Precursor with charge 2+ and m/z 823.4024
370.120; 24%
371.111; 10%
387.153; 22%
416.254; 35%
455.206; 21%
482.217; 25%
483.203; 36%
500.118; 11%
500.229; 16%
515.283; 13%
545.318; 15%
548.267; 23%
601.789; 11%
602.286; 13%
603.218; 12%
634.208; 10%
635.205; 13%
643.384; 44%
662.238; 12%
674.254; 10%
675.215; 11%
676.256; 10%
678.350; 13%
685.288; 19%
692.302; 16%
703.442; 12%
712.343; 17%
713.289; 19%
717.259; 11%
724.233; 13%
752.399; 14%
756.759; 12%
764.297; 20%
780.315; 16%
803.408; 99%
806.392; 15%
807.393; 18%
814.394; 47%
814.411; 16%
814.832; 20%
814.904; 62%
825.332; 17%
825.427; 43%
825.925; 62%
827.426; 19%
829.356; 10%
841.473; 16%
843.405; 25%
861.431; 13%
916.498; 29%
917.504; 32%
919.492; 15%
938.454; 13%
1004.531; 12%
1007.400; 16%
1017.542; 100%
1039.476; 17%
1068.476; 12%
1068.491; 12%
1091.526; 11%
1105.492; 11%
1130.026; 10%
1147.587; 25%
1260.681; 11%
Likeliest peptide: QEELETLC[+57.0215]VQLQR (confidence 0.99)
Modified residues: carbamidomethylation on C8 | Calculated mass: 1644.8141 Da | Error: -14.5 ppm | Matched intensity: 42% | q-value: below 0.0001 | Measured neutral mass: 1644.790 Da
Interpreted peaks:
- 370.120: b3-NH3
- 387.153: b3
- 416.254: y3
- 482.217: b4-H2O
- 483.203: b4-NH3
- 500.229: b4
- 643.384: y5
- 713.289: b6-NH3
- 803.408: y6
- 814.411: precursor-H2O++
- 814.904: precursor-NH3++
- 843.405: b7
- 916.498: y7
- 917.504: y7 M+1
- 1017.542: y8

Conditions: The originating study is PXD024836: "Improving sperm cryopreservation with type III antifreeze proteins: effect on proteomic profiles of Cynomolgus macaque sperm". Digest: trypsin. The spectra were recorded on timsTOF Pro.